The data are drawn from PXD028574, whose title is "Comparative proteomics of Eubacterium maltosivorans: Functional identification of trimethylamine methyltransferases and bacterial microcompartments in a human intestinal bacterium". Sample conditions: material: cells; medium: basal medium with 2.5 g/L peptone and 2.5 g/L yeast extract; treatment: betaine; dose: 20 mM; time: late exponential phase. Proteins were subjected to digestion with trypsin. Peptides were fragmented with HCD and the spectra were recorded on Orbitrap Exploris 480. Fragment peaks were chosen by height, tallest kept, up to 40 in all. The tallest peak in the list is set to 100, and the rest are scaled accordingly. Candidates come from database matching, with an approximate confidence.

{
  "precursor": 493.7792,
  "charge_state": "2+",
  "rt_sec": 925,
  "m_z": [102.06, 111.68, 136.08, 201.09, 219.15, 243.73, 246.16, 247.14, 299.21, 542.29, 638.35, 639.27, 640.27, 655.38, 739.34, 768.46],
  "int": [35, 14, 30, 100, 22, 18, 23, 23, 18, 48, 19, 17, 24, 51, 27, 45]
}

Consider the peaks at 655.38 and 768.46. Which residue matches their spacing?
Taking the difference yields 113.08, in agreement with leucine or isoleucine (L/I), residue mass 113.08.

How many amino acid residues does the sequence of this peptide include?
A total of 9 residues.

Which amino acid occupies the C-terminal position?
A, that is, alanine.

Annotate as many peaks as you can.
- y2-H2O, 201.09
- b6, 655.38
- b5, 542.29
- b7, 768.46
- imm. E, 102.06
- b6-NH3, 638.35
- b3, 299.21

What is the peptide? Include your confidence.
  KAVNEIIEA	99%

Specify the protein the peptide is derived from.
Phosphoglucomutase (CPZ25_010905, A0A4P9C8Q9), residues 559 to 567.